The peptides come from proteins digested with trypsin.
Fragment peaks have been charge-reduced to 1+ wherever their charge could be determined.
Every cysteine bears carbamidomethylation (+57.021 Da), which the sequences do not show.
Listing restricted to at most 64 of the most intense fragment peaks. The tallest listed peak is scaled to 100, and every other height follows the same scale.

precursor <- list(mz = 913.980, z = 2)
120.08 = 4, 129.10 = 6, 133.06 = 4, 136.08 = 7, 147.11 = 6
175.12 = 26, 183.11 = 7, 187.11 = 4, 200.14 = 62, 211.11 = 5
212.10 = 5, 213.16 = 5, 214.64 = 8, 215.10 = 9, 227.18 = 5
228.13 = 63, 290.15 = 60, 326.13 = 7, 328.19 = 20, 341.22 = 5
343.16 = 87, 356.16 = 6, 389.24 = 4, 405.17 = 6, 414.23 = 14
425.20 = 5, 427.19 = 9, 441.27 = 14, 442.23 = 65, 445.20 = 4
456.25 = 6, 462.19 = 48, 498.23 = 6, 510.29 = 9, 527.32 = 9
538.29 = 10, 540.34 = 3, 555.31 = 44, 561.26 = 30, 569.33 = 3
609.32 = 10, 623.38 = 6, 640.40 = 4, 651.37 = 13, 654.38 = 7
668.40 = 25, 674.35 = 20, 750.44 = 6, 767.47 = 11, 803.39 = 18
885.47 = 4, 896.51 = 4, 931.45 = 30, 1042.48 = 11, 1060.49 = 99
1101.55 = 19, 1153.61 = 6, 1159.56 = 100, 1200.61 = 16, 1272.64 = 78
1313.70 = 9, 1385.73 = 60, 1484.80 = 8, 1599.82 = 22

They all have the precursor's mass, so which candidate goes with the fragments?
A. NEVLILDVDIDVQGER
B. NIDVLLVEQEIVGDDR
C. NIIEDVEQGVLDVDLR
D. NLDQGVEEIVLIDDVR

The answer is B. Matched ions (b and y): 7 for A, 22 for B, 4 for C and 5 for D.

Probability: 99%
Fragment annotation:
y1	175.12
DV-CO internal	187.11
a2	200.14
b2-NH3	211.11
VL internal	213.16
DV internal	215.10
LL internal	227.18
b2	228.13
y2	290.15
b3-NH3	326.13
IDV internal	328.19
b3	343.16
y3	405.17
a4	414.23
b4-NH3	425.20
IDVL internal	441.27
b4	442.23
y4	462.19
a5	527.32
b5-NH3	538.29
b5	555.31
y5	561.26
a6	640.40
b6-NH3	651.37
b6	668.40
y6	674.35
b7-NH3	750.44
b7	767.47
y7	803.39
b8	896.51
y8	931.45
y9-H2O	1042.48
y9	1060.49
b10	1153.61
y10	1159.56
y11	1272.64
y12	1385.73
y13	1484.80
y14	1599.82